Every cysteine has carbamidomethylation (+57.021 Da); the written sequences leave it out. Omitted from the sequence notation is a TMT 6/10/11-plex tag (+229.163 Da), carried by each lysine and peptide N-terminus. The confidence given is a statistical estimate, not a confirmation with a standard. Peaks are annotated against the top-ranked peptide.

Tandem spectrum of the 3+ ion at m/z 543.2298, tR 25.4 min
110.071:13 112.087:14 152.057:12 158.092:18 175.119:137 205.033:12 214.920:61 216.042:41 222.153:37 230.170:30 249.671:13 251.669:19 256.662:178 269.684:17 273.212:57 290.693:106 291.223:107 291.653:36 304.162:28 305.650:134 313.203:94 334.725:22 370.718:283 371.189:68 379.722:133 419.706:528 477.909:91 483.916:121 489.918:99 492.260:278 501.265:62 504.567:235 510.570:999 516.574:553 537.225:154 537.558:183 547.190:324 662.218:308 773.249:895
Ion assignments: 175.12 -> y_1 +R; 304.16 -> y_2 +E; 547.19 -> y_3 +Y(ph); 662.22 -> y_4 +D; 222.15 -> b_2++ +GR; 305.65 -> b_3++ +S(ph); 419.71 -> b_5++ +ID; 158.09 -> y_1-NH3; 773.25 -> y_5-NH3; 256.66 -> b_3-H3PO4++; 313.20 -> b_4-H3PO4++; 370.72 -> b_5-H3PO4++; 492.26 -> b_7-H3PO4++; 510.57 -> precursor-H3PO4+++; 537.23 -> precursor-H2O+++; 537.56 -> precursor-NH3+++; 112.09 -> Imm-R-NH3; 216.04 -> Imm-Y(ph); 230.17 -> intact tag
Peptide candidates:
#1 GRS(ph)IDQDY(ph)ER, probability 99%
PTMs: phosphorylation on S3 and phosphorylation on Y8
Elemental formula: C58[13C]4H101N18[15N]O28P2
Error: +2.0 ppm
Backbone bonds with an ion: 7 of 9
Protein match: Tight junction protein 2 (TJP2, Q9UDY2)
Residues: 242-251
Protein's organism: Homo sapiens
Order taken from the database: G1-R2, I4-D5

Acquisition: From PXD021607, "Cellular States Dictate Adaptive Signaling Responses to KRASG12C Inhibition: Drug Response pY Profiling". Species of origin: Homo sapiens. Sample details: material: KRAS G12C lung cancer cell lines; genotype: KRAS G12C; extract: phosphotyrosine peptide enrichment (anti-pY-1000 and IMAC). Protein cleavage by trypsin. The measurements were made on Q Exactive.